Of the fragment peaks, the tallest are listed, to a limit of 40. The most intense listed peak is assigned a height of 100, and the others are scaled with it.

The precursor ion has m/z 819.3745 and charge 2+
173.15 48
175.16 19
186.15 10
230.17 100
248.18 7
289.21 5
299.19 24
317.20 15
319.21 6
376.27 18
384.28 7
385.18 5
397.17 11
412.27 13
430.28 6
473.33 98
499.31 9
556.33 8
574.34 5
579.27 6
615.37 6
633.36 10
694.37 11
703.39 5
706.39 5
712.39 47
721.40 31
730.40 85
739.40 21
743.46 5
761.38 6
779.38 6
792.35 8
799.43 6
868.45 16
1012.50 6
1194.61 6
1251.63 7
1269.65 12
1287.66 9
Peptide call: [TMT6plex]-SLSGS[Phospho]S[Phospho]PC[Carbamidomethyl]PK[TMT6plex] 0.45; alternatively [TMT6plex]-SLS[Phospho]GSS[Phospho]PC[Carbamidomethyl]PK[TMT6plex] 0.30; alternatively [TMT6plex]-S[Phospho]LSGSS[Phospho]PC[Carbamidomethyl]PK[TMT6plex] 0.15
Too few site-determining ions to place the modification firmly.
From protein: Serine/arginine repetitive matrix protein 2 (SRRM2, Q9UQ35)
Species: Homo sapiens
Observed mass: 1636.734 Da
Peak labels, taking the likeliest candidate: intact tag = 230.17, a1+ = 289.21, b1+ = 317.20, y1+ = 376.27, b2-H2O+ = 412.27, b2+ = 430.28, y2+ = 473.33, b3-H2O+ = 499.31, b4-H2O+ = 556.33, b4+ = 574.34, y3+ = 633.36, y4+ = 730.40, y5-H3PO4+ = 799.43

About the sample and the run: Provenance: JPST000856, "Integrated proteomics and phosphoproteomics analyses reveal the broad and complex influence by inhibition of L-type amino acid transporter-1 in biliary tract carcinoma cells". The sample analysed here came from Homo sapiens. Sample details: strain: HuCCT1; material: biliary tract cancer cells; extract: IMAC phosphopeptide enrichment. The sample was digested using trypsin. The peptides were measured on Q Exactive.